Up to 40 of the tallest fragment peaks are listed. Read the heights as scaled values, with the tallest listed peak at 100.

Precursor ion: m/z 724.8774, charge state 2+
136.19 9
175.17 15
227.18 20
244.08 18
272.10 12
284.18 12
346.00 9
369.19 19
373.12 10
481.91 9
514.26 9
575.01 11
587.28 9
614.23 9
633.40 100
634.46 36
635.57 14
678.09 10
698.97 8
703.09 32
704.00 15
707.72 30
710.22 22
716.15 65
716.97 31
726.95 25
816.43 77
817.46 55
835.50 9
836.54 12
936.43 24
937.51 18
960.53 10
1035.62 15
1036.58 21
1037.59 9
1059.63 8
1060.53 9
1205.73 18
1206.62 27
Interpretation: SRGIVTSDGSVTGGR (confident)
Mods: none | Formula: C57H101N21O23 | Matched intensity: 52%
Ion assignments:
* 633.40 = y7
* 816.43 = b8
* 716.15 = parent-H2O++
* 634.46 = y7 isotope
* 936.43 = y10
* 227.18 = b2-NH3
* 1205.73 = y13
* 244.08 = b2
* 1035.62 = y11
* 175.17 = y1
* 272.10 = y3-NH3
* 284.18 = b3-NH3
* 575.01 = y12++
* 960.53 = b10
* 835.50 = y9
* 1059.63 = b11

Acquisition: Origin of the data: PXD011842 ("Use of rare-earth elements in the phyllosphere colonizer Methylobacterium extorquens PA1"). Material from Methylorubrum extorquens PA1 was analysed. Sample details: strain: PA1; material: bacterial cells; setting: in planta (Arabidopsis thaliana phyllosphere). Protease: trypsin. Acquisition: HCD on Orbitrap Fusion. MS2 resolution: low (0.5 m/z tolerance).